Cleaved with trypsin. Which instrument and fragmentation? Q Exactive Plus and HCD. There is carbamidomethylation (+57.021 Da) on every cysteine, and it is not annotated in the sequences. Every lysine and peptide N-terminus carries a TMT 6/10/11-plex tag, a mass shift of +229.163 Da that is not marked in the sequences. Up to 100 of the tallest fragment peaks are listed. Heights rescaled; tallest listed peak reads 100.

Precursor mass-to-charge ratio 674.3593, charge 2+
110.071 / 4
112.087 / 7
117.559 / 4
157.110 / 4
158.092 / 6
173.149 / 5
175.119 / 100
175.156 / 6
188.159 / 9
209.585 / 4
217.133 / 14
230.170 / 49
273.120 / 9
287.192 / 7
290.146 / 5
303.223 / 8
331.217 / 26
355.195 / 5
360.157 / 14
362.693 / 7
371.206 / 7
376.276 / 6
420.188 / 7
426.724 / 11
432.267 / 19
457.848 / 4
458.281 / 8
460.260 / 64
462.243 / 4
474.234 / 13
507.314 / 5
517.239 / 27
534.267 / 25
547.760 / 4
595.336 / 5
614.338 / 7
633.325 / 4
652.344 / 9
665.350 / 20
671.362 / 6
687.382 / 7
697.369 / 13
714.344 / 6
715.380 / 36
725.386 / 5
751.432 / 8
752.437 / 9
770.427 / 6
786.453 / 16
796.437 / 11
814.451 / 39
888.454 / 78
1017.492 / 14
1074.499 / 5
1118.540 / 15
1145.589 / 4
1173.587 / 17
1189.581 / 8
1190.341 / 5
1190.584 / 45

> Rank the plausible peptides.
TEPGTVPFDR
Match confidence: confident

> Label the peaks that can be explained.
{"112.09": "imm(R-NH3)", "158.09": "y1-NH3", "175.12": "y1", "230.17": "intact tag", "273.12": "y2-NH3", "290.15": "y2", "303.22": "a1", "331.22": "b1", "355.20": "int PGTV", "360.16": "int PFD", "420.19": "y3-NH3", "432.27": "a2", "460.26": "b2", "517.24": "y4-NH3", "534.27": "y4", "614.34": "b4", "633.33": "y5", "665.35": "p-H2O++", "687.38": "a5", "697.37": "b5-H2O", "715.38": "b5", "786.45": "a6", "796.44": "b6-H2O", "814.45": "b6", "888.45": "y8", "1017.49": "y9", "1173.59": "b9"}

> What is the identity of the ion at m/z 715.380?
m/z 715.380 is b5: the first 5 residues (TEPGT), charge 1+.

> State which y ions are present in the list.
y1, y2, y4, y5, y8 and y9.

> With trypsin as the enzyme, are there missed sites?
No missed cleavages.